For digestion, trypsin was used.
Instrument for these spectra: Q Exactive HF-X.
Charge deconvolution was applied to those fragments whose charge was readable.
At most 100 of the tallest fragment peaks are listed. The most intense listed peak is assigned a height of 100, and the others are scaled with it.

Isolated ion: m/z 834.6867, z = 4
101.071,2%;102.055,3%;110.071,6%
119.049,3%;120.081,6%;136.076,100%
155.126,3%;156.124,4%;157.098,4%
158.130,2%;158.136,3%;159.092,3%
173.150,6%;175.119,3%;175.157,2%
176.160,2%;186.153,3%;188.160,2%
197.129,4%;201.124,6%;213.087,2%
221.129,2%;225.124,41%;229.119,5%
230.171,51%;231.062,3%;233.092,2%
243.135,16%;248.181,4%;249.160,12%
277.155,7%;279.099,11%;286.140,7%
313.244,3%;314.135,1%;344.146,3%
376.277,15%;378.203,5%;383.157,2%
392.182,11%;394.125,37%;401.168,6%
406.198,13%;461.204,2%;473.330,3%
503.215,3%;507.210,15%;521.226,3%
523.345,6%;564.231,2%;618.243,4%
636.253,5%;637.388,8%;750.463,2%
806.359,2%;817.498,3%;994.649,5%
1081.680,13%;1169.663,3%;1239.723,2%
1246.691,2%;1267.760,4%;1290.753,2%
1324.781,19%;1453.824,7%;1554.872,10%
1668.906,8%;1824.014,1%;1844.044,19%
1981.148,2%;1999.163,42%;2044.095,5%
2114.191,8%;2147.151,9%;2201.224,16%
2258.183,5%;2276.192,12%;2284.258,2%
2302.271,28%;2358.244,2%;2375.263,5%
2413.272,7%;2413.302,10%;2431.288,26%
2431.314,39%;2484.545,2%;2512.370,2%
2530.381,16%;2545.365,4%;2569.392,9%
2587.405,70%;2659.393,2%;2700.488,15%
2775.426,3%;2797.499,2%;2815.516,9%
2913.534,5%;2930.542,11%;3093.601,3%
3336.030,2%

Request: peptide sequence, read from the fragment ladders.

The neutral mass is 3334.718 Da for the 4+ precursor at m/z 834.6867.

y series (read from the C-terminus; start 19.018, water plus a proton):
y1 376.277: +357.259 = K(+229.16)
y2 523.345: +147.068 = F
y3 637.388: +114.043 = N
y4 994.649: +357.261 = K(+229.16)
y5 1081.680: +87.031 = S
y6 1267.760: +186.080 = W
y7 1324.781: +57.021 = G
y8 1453.824: +129.043 = E
y9 1554.872: +101.048 = T
y11 1999.163: +444.291 = a gap that may be K(+229.16) + S (this step gives no order)
y12 2114.191: +115.028 = D
y13 2201.224: +87.033 = S
y14 2302.271: +101.047 = T
y15 2431.314: +129.043 = E
y16 2530.381: +99.067 = V
y17 2587.405: +57.024 = G
y18 2700.488: +113.083 = L/I
y19 2815.516: +115.028 = D
y20 2930.542: +115.026 = D
y21 3093.601: +163.059 = Y
Interval from the last y ion to the full peptide (MH+): 242.12 = a gap that may be E + L/I (this step gives no order)

Beginning at a proton (1.007), read the b ions from the N-terminus:
b2 243.135: +242.128 = a gap that may be E + L/I (this step gives no order)
b3 406.198: +163.063 = Y
b4 521.226: +115.028 = D
b5 636.253: +115.027 = D
b7 806.359: +170.106 = a gap that may be A + V, or G + L/I (this step gives no order)

The steps fix <242.128>YDDLGVETSD<444.291>TEGWSK(tmt)NFK(tmt), where a mass stands for residues that they leave open. I and L are not distinguished.

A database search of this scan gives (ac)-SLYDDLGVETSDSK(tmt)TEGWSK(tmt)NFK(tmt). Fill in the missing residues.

242.128 = (ac)-SL (calculated 242.127)
444.291 = SK(tmt) (calculated 444.290)
Its calculated mass is 3334.718 Da, and the precursor gives 3334.718.

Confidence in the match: 0.99
Marked peaks: y1 (376.277); y2 (523.345); y3 (637.388); y4 (994.649); y5 (1081.680); y6 (1267.760); y7 (1324.781); y8 (1453.824); y9 (1554.872); y11 (1999.163); y12 (2114.191); y13 (2201.224); y14 (2302.271); y15 (2431.314); y16 (2530.381); y17 (2587.405); y18 (2700.488); y19 (2815.516); y20 (2930.542); y21 (3093.601); b2 (243.135); b3 (406.198); b4 (521.226); b5 (636.253); b7 (806.359); y11-H2O (1981.148); y14-H2O (2284.258); y15-H2O (2413.302); y16-H2O (2512.370); y17-H2O (2569.392); y19-H2O (2797.499); y20-NH3 (2913.534); b2-H2O (225.124); b4-H2O (503.215); b5-H2O (618.243); a1 (102.055); a3 (378.203); int(GV) (157.098); int(DL-CO) (201.124); int(DL) (229.119); int(DD) (231.062); int(LY-CO) (249.160); int(LY) (277.155); int(YD) (279.099); int(DLG) (286.140); int(DDL) (344.146); int(LYD) (392.182); int(YDD) (394.125); int(DDLG) (401.168); int(LYDD) (507.210); imm. F (120.081); imm. Y (136.076); imm. W (159.092); whole tag (230.171)